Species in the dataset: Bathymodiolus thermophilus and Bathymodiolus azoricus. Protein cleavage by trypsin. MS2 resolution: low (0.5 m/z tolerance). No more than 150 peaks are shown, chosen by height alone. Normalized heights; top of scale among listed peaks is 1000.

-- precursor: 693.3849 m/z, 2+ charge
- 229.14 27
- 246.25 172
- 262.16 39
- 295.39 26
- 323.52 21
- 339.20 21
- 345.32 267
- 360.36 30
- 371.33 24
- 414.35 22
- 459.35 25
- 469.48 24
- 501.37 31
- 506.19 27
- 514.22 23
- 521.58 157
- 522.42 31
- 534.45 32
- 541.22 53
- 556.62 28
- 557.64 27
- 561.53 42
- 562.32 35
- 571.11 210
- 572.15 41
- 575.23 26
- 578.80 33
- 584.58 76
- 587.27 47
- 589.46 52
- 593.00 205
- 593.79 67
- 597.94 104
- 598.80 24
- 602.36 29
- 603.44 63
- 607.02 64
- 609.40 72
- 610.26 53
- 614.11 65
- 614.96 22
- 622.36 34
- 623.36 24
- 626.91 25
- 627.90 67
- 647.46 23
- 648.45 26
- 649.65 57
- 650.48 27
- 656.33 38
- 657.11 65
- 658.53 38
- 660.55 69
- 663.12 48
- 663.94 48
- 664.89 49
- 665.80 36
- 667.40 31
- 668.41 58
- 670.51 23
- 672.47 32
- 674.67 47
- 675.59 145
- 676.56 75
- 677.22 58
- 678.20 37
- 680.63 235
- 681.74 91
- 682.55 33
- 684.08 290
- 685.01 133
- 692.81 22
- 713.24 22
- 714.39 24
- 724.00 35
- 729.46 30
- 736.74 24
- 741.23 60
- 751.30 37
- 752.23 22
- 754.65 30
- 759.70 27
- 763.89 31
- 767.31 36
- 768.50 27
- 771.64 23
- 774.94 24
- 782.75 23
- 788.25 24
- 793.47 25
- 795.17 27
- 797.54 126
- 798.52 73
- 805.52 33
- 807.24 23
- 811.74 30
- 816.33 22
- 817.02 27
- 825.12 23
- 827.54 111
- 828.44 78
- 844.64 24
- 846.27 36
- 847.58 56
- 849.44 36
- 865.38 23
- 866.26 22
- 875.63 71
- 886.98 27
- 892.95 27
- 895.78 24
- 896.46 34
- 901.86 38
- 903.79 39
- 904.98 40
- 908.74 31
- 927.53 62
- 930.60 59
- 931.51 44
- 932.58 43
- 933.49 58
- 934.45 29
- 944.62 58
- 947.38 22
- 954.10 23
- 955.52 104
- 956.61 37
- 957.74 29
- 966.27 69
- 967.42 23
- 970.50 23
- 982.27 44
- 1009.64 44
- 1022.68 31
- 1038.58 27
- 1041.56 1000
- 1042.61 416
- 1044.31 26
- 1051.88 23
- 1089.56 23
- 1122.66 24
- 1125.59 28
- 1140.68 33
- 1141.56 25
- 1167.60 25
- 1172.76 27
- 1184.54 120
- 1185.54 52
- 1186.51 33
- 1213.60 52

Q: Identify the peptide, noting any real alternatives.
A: MNVPFPIQVVNK (99%)

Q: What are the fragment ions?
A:
m/z 229.14: b2-NH3
m/z 246.25: b2
m/z 345.32: b3
m/z 360.36: y3
m/z 459.35: y4
m/z 521.58: y9++
m/z 571.11: y10++
m/z 668.41: b6-H2O
m/z 797.54: y7
m/z 798.52: y7 isotope
m/z 944.62: y8
m/z 1041.56: y9
m/z 1042.61: y9 isotope

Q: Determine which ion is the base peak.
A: m/z 1041.56, ion y9, the last 9 residues (PFPIQVVNK), charge 1+.

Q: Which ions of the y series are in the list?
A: y3, y4, y7, y8, y9 and y10.